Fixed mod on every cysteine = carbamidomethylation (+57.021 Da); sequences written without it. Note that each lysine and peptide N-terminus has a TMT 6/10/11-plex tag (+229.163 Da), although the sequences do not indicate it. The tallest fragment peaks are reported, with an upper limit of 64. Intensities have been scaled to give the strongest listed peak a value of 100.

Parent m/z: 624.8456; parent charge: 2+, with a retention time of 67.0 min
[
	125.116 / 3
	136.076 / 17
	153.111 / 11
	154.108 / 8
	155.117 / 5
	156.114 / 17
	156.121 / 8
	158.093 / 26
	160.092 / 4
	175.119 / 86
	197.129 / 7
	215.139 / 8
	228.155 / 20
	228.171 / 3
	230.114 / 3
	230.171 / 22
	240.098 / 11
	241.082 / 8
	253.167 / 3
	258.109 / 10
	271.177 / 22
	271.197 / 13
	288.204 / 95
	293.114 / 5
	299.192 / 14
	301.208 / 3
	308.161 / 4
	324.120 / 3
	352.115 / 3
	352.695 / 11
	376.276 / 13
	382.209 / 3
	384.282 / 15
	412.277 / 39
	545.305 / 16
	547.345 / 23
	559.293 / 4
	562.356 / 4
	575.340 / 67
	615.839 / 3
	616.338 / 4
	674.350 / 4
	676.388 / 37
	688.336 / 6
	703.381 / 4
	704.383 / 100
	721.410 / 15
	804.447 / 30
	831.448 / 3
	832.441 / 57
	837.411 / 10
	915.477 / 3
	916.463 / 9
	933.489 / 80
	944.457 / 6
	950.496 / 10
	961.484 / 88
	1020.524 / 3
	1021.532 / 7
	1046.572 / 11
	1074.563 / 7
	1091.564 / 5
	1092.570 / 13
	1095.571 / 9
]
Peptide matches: {"MTLEQELR": "almost certain"}
Formula: C50[13C]4H94N13[15N]O17S
Matched intensity: 71%
Organism: Mus musculus
Observed mass: 1247.677 Da
Order not fixed by the main ion series: M1-L3
Fragment ions: 704.383 b4; 288.204 y2; 961.484 b6; 175.119 y1; 933.489 a6; 575.340 b3; 832.441 b5; 676.388 a4; 804.447 a5; 158.093 y1-NH3; 547.345 a3; 271.177 y2-NH3; 230.171 intact tag; 545.305 y4; 1046.572 a7; 240.098 internal EQ-H2O; 258.109 internal EQ; 215.139 internal TL; 197.129 internal TL-H2O; 1074.563 b7; 944.457 b6-NH3; 674.350 y5; 616.338 precursor-NH3++; 230.114 internal EQ-CO; 615.839 precursor-H2O++

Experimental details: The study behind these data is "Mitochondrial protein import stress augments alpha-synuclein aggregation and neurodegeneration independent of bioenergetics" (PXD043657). organism=Mus musculus. Experimental condition: material: spinal cord, Triton X-100 insoluble fraction; extract: 0.5% Triton X-100 insoluble fraction. Proteolytic enzyme: trypsin. The instrument used was Orbitrap Fusion Lumos.